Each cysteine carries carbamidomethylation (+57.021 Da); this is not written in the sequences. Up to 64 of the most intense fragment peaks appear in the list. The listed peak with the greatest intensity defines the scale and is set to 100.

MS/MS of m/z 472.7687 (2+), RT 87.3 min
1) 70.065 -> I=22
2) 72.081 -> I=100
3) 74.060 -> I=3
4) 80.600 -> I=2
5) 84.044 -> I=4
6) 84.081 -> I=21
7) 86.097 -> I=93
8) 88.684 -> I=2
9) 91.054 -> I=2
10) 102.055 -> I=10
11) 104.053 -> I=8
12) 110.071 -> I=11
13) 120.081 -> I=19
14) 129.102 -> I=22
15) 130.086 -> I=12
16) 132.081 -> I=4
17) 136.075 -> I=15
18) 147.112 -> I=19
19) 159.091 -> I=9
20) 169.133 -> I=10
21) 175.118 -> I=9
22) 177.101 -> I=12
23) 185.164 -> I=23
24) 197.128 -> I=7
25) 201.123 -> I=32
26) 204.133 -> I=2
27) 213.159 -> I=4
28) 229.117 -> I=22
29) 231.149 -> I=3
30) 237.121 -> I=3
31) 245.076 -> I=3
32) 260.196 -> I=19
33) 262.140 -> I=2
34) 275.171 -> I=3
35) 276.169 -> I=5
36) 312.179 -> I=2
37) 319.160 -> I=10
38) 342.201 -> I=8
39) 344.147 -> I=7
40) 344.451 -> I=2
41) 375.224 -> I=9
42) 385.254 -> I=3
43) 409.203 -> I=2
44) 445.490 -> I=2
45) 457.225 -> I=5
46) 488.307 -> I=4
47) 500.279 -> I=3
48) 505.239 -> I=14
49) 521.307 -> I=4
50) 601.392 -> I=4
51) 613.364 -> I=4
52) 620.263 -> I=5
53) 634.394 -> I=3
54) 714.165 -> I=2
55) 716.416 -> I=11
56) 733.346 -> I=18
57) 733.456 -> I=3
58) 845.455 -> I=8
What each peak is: 72.081 V immonium | 86.097 L/I immonium | 201.123 a2 | 129.102 y1-H2O | 229.117 b2 | 84.081 K-NH3 immonium | 147.112 y1 | 260.196 y2 | 130.086 y1-NH3 | 716.416 y6 | 102.055 E immonium | 375.224 y3 | 342.201 internal DIL | 845.455 y7 | 344.147 b3 | 457.225 b4 | 601.392 y5 | 84.044 E-H2O immonium | 488.307 y4 | 245.076 internal ED
Match: VEDILDLK, 99%
PTMs: none
Molecular formula: C42H73N9O15
Precursor error: +0.2 ppm
Backbone bonds with an ion: 7 of 7
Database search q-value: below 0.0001
Measured neutral mass: 943.523 Da
Order taken from the database: none
Likely co-fragmented peptide: VLIDWGDK, charge 2, m/z 473.26; its peaks: 213.159 b2 | 262.140 y2 | 319.160 y3 | 505.239 y4 | 620.263 y5 | 733.346 y6

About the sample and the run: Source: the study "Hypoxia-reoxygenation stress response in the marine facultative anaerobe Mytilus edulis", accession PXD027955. The sample material stems from Mytilus edulis. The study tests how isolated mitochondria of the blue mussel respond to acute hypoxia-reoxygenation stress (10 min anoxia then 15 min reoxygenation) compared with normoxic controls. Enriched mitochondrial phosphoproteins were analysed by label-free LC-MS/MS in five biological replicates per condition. Recorded for this sample: material: digestive gland mitochondria; extract: phosphoprotein enrichment; treatment: hypoxia-reoxygenation (10 min anoxia, 15 min reoxygenation). The peptides result from digestion with trypsin. Mass spectrometer: Q Exactive.